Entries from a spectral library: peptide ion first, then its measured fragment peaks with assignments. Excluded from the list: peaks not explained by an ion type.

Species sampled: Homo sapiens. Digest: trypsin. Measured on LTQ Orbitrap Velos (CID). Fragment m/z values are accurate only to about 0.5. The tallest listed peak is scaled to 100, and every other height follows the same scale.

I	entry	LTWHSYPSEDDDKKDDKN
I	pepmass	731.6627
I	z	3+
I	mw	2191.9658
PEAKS
376.4 <22.8> (y3),
598.6 <33.4> (y15^3),
619.5 <15.6> (y5),
625.4 <25.6> (b5),
654.9 <53.2> (y11^2),
660.5 <61.4> (y16^3),
687.9 <100.0> (b17^3),
703.4 <72.7> (y12^2),
785.0 <21.1> (y13^2),
828.7 <80.7> (y14^2),
897.2 <50.4> (y15^2),
909.6 <34.9> (b15^2),
967.0 <21.8> (b16^2),
990.4 <50.3> (y16^2)
ID confidence: very strong